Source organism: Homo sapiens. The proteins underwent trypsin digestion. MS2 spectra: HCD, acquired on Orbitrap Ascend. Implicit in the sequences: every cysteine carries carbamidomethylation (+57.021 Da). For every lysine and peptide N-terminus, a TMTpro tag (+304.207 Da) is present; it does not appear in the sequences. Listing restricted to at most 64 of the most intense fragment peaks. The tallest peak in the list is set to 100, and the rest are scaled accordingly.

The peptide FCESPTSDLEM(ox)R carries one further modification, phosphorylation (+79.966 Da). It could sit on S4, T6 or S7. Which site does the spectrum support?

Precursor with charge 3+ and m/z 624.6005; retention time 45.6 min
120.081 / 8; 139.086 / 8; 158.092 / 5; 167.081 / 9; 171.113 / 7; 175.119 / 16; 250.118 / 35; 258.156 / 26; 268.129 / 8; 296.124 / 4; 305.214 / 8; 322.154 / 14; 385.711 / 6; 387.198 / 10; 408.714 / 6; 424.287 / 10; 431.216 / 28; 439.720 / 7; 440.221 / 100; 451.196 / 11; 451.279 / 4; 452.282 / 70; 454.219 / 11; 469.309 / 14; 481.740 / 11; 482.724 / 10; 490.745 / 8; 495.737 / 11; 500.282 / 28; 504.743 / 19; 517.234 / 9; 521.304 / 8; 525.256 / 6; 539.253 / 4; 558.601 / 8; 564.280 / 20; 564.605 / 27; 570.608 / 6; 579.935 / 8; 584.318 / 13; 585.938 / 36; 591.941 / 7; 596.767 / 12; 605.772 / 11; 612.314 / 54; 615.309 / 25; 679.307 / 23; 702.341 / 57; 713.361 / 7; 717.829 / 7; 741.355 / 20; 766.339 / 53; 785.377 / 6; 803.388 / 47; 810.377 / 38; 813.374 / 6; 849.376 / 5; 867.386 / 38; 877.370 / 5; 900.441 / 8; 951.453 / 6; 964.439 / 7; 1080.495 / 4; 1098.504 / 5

FCES(ph)PTSDLEM(ox)R, with S4 as the site. For y8 2+ at 482.724, y7 at 867.386 and y8 at 964.439, S4 gives a match and placement on T6 gives none. Evidence: y8 2+ at 482.724, y6 at 766.339 and y7 at 867.386. Fits S4. Does not fit S7.

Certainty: very high, 99%
Interpreted peaks: 452.282 -> b1; 702.341 -> y6-CH4SO; 612.314 -> b2; 766.339 -> y6; 803.388 -> y7-CH4SO; 867.386 -> y7; 810.377 -> b4-H3PO4; 500.282 -> y4-CH4SO; 258.156 -> y2-CH4SO; 615.309 -> y5-CH4SO; 679.307 -> y5; 741.355 -> b3; 564.280 -> y4; 175.119 -> y1; 322.154 -> y2; 584.318 -> a2; 451.196 -> y3; 424.287 -> a1; 387.198 -> y3-CH4SO; 482.724 -> y8 2+; 517.234 -> y9-H3PO4 2+; 120.081 -> immonium F; 900.441 -> y8-CH4SO; 305.214 -> whole tag; 713.361 -> a3; 591.941 -> prec-H3PO4 3+; 964.439 -> y8; 849.376 -> y7-H2O; 158.092 -> y1-NH3